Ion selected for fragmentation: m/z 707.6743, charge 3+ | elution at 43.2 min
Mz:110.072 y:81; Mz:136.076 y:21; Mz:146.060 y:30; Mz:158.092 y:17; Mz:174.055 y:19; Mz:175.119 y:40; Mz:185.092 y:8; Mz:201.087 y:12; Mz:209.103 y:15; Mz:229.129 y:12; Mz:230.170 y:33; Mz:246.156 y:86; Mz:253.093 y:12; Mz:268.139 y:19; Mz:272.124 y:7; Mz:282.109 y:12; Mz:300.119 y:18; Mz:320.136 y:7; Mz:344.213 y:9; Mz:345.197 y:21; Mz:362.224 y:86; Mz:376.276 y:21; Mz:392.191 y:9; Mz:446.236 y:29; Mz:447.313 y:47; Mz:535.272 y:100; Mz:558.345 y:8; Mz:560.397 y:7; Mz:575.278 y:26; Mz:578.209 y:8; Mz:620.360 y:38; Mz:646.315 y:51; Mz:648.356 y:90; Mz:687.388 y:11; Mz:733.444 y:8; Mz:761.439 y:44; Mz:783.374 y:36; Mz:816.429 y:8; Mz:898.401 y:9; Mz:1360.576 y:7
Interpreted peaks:
m/z 175.12: y1
m/z 246.16: y2
m/z 446.24: y4
m/z 575.28: y5
m/z 646.32: y6
m/z 783.37: y7
m/z 392.19: y7(2+)
m/z 898.40: y8
m/z 1360.58: y12
m/z 345.20: b1
m/z 535.27: b2
m/z 648.36: b3
m/z 761.44: b4
m/z 158.09: y1-NH3
m/z 229.13: y2-NH3
m/z 620.36: a3
m/z 733.44: a4
m/z 185.09: int PS
m/z 201.09: int AE
m/z 209.10: int HA
m/z 253.09: int DH
m/z 272.12: int AEA
m/z 282.11: int PSD-H2O
m/z 300.12: int PSD
m/z 578.21: int PSDYD
m/z 110.07: H immonium
m/z 136.08: Y immonium
m/z 230.17: intact tag
Best match: [TMT6plex]-DW[Trp->Kynurenin]ILPSDYDHAEAEAR (0.90)
Molecular formula: C90[13C]4H138N23[15N]O32; Precursor mass error: -0.1 ppm; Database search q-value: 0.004; From protein: Calumenin (Calu, O35887); Protein's organism: Mus musculus; Observed mass: 2120.001 Da

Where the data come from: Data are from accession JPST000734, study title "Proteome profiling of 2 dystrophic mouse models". The sample derives from Mus musculus. The proteins were cleaved with trypsin. Spectra were acquired by HCD fragmentation; the instrument was Q Exactive.